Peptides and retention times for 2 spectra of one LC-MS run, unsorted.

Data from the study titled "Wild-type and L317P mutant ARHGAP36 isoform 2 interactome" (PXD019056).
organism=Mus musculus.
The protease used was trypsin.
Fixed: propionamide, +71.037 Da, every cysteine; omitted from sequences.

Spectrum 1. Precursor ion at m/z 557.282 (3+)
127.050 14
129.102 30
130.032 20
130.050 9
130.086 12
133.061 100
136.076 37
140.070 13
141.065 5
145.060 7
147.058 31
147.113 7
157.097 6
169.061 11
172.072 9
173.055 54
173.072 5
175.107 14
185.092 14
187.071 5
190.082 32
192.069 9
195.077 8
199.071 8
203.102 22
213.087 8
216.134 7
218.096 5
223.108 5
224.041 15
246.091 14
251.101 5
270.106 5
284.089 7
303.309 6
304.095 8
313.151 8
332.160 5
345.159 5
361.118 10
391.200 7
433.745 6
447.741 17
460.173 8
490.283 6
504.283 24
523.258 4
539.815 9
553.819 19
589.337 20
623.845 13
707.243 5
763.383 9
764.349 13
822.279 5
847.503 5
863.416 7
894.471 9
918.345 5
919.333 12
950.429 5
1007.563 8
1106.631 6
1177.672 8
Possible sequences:
- TTQANKHIIVACEGN | very high
Assignments:
133.061,y1
190.082,y2
203.102,b2
391.200,b7++
894.471,b8
447.741,b8++
1007.563,b9
504.283,b9++
1106.631,b10
553.819,b10++
1177.672,b11
589.337,b11++
172.072,y2-H2O
173.055,y2-NH3
185.092,b2-H2O
313.151,b3-H2O
763.383,b7-H2O
175.107,a2
169.061,internal EG-H2O
187.071,internal EG
218.096,internal AC-CO
246.091,internal AC
304.095,internal CE
345.159,internal VAC
361.118,internal CEG
Recorded at 22.5 min

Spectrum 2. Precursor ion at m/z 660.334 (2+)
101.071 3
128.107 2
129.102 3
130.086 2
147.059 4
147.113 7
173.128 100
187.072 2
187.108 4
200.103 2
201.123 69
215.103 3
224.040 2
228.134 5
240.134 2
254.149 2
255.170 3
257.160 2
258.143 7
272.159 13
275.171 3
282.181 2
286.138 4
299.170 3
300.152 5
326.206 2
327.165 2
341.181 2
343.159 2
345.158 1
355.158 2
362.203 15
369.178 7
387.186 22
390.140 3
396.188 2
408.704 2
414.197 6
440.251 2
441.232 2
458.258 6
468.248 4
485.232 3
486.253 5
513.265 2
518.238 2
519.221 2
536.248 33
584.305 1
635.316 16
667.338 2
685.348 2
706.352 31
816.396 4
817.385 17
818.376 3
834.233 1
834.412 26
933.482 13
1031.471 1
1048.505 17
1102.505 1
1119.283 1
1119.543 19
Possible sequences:
- SLADVQAVCSQK | very high
Assignments:
147.113,y1
275.171,y2
362.203,y3
536.248,y4
635.316,y5
706.352,y6
834.412,y7
933.482,y8
1048.505,y9
1119.543,y10
201.123,b2
272.159,b3
387.186,b4
486.253,b5
685.348,b7
129.102,y1-H2O
130.086,y1-NH3
257.160,y2-H2O
258.143,y2-NH3
518.238,y4-H2O
519.221,y4-NH3
816.396,y7-H2O
817.385,y7-NH3
408.704,y7-H2O++
1031.471,y9-NH3
254.149,b3-H2O
369.178,b4-H2O
468.248,b5-H2O
667.338,b7-H2O
173.128,a2
458.258,a5
187.072,internal AD
187.108,internal DV-CO
200.103,internal QA
215.103,internal DV
228.134,internal VQ
286.138,internal ADV
299.170,internal VQA
300.152,internal LAD
343.159,internal DVQ
345.158,internal AVC
390.140,internal CSQ
414.197,internal ADVQ
101.071,Q immonium
Recorded at 30.7 min